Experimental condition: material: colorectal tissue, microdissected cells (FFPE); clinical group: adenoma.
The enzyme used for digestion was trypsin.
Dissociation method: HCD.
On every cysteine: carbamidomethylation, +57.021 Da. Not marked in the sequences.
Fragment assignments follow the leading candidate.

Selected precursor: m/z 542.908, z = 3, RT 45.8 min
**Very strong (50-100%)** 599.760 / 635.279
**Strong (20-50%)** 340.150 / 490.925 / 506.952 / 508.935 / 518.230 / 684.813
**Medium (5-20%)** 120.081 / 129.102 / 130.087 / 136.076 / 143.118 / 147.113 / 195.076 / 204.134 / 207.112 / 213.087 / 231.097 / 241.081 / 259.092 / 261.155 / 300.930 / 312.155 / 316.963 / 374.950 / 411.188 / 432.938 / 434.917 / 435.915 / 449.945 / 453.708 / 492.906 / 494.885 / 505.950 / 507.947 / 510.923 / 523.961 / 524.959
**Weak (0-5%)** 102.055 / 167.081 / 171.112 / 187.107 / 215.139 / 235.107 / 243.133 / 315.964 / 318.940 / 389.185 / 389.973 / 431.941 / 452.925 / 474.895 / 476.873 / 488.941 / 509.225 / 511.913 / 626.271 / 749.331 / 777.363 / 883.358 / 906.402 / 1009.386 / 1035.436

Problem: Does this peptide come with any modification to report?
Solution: No, none to report.

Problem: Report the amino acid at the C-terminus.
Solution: It is lysine (K).

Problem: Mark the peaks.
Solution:
mz,ion
102.06,a1
129.10,y1-18
130.09,y1-17
136.08,Y immonium
143.12,internal-VA-28
147.11,y1
171.11,internal-VA
187.11,y2-17
204.13,y2
207.11,internal-AY-28
231.10,a2
235.11,internal-AY
241.08,b2-18
259.09,b2
261.16,y3
340.15,b3-18
389.19,y7(2+)
411.19,b4-18
453.71,y8(2+)
509.23,y9-18(2+)
518.23,y9(2+)
599.76,y10(2+)
626.27,y11-18(2+)
635.28,y11(2+)
684.81,y12(2+)
749.33,y13(2+)
777.36,y7
906.40,y8

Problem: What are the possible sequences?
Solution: EEVAYEERACEGGK
Confidence: 99%